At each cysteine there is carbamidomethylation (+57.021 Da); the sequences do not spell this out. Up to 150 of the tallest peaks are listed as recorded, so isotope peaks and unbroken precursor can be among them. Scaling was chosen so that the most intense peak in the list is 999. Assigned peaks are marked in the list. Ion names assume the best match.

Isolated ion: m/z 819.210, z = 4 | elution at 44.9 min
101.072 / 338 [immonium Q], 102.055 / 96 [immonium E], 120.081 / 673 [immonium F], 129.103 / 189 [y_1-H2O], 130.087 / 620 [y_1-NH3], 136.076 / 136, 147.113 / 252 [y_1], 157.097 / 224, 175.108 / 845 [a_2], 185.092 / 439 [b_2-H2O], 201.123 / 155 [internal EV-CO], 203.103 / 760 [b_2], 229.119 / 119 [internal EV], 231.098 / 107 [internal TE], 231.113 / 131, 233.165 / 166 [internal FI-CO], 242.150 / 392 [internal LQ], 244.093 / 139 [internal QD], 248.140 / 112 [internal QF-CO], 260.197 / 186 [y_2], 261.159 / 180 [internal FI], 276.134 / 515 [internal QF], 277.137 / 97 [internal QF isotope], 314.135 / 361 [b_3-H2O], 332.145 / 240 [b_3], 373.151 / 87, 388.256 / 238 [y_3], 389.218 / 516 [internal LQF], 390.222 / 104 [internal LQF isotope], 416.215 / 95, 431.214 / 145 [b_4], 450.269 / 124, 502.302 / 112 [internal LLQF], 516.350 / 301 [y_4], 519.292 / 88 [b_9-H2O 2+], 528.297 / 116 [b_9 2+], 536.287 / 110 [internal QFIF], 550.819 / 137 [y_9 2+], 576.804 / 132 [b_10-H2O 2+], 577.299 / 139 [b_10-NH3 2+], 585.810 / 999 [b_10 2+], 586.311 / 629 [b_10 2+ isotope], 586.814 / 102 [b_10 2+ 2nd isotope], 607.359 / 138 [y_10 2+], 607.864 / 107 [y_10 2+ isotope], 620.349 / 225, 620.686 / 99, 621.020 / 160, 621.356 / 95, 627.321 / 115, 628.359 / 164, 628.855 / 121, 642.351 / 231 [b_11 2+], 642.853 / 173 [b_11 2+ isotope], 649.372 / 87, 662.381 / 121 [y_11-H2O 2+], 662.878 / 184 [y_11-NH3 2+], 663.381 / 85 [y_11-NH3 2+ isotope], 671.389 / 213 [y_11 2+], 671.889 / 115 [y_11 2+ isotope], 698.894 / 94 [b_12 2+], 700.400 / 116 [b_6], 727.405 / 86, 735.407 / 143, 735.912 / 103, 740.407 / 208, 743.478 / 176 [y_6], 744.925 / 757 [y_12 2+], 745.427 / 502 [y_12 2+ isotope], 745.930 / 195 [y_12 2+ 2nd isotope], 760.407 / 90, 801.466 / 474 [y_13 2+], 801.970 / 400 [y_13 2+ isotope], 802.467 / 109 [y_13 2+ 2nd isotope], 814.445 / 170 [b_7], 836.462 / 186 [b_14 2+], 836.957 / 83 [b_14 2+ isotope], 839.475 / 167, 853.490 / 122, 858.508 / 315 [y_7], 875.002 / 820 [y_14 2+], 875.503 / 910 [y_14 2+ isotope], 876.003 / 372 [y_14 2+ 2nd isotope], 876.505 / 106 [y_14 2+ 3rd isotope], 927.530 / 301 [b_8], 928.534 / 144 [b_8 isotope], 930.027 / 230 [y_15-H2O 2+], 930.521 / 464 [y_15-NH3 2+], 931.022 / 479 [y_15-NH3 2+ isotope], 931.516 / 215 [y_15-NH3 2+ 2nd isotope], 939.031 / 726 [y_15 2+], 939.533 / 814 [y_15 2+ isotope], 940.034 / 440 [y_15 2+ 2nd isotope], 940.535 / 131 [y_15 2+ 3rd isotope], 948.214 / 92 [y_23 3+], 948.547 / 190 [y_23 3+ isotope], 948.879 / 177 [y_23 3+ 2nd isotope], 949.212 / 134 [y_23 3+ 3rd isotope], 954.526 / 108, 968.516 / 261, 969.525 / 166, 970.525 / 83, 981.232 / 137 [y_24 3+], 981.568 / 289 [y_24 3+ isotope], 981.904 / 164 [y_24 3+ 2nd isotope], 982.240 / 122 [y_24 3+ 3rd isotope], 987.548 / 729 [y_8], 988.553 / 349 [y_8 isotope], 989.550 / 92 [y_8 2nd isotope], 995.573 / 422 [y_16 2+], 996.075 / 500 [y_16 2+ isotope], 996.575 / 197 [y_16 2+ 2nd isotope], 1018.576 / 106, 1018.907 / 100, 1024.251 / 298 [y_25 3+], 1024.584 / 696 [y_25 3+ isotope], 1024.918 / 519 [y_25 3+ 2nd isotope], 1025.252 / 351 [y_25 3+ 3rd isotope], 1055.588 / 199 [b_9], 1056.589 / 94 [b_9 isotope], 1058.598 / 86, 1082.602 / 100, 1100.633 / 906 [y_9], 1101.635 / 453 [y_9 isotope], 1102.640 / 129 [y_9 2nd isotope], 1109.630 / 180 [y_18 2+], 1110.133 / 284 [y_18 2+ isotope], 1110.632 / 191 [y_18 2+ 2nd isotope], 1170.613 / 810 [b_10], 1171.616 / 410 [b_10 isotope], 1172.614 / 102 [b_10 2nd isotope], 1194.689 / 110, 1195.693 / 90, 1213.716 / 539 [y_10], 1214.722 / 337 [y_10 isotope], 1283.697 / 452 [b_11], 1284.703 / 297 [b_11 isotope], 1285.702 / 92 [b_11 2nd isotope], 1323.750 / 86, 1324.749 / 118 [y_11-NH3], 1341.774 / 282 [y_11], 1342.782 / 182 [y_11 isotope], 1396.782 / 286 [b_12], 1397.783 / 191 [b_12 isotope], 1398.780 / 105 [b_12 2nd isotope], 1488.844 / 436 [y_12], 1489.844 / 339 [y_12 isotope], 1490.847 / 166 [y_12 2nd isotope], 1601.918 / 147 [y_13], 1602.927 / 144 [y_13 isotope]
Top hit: TTEVLRNLQDLLQFIFQLIEDNIKQLK at M+1
Assignment confidence: 90%
Modified residues: none; Monoisotopic mass: 3271.8180 Da; Species: Homo sapiens

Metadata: Taxonomy: Homo sapiens. The proteins underwent trypsin digestion. Note that fragmentation was by HCD.